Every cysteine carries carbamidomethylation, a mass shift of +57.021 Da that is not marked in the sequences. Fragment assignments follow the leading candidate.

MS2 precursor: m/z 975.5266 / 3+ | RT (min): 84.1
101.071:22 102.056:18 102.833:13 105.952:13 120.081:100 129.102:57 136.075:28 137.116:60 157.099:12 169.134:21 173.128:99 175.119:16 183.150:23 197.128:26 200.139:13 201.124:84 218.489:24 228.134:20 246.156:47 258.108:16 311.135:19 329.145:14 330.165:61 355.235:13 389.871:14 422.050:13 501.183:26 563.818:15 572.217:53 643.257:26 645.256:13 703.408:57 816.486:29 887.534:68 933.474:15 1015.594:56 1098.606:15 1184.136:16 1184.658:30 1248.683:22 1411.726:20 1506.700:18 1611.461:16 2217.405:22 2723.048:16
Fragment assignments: [(175.119, "y1 +R"), (246.156, "y2 +A"), (703.408, "y6"), (816.486, "y7 +I"), (887.534, "y8 +A"), (1015.594, "y9 +Q"), (1184.136, "y21++"), (1248.683, "y22++ +E"), (201.124, "b2 +SL"), (330.165, "b3 +E"), (1411.726, "b13"), (563.818, "y10-NH3++"), (173.128, "a2"), (129.102, "int. GV-CO"), (157.099, "int. GV"), (200.139, "int. VQ-CO"), (228.134, "int. VQ"), (258.108, "int. QE"), (101.071, "imm Q"), (102.056, "imm E")]
Best hit: SLEVENQSLRGVVQELQQAISKLEAR
Match probability: 90%
Elemental formula: C124H214N38O43 | Calculated monoisotopic mass: 2923.5727 Da | Precursor mass error: -5.0 ppm | Explained intensity: 54% | Source protein: Elongation factor 1-delta (EEF1D, P29692) | Species: Homo sapiens | Neutral mass: 2923.558 Da | Stretches of unproven order: S1-L2, N6-V13, Q14-Q17, S21-E24

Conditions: The sample analysed here came from Homo sapiens. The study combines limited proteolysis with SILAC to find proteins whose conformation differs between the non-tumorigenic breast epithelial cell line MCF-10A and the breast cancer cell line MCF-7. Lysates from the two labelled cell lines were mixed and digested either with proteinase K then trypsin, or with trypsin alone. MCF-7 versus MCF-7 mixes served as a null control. Sample details: strain: MCF-7; material: cell lysate; method: SILAC, Q Exactive; silac pair: MCF-7 vs MCF-7 control. Frag. method: HCD.